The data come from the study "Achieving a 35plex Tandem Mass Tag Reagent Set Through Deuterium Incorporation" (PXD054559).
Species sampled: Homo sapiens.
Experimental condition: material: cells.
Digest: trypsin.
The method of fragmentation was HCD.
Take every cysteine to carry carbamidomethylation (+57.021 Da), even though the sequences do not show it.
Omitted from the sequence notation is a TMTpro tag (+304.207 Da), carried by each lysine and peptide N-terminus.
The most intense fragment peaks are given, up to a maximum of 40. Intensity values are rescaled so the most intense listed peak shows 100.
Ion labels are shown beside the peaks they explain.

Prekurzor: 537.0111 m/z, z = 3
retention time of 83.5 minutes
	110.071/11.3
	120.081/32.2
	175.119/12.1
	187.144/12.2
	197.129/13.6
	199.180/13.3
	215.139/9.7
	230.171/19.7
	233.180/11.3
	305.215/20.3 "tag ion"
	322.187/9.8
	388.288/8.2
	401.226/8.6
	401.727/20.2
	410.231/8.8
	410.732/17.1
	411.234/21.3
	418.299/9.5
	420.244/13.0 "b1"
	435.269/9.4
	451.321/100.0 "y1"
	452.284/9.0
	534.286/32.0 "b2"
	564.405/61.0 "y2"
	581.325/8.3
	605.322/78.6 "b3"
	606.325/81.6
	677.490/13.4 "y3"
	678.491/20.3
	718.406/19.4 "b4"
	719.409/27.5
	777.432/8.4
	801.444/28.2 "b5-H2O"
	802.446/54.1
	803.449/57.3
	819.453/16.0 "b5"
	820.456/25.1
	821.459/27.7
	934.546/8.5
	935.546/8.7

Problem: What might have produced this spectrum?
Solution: DNALTLLIK
Conf.: 0.99

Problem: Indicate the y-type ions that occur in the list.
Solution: y1, y2 and y3.

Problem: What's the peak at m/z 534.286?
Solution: The annotation at m/z 534.286 is b2, which stands for the first 2 residues (DN), charge 1+.

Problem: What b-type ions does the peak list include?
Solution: b1, b2, b3, b4 and b5.

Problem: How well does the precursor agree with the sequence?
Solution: The error is +0.5 ppm, given a calculated m/z of 537.0109.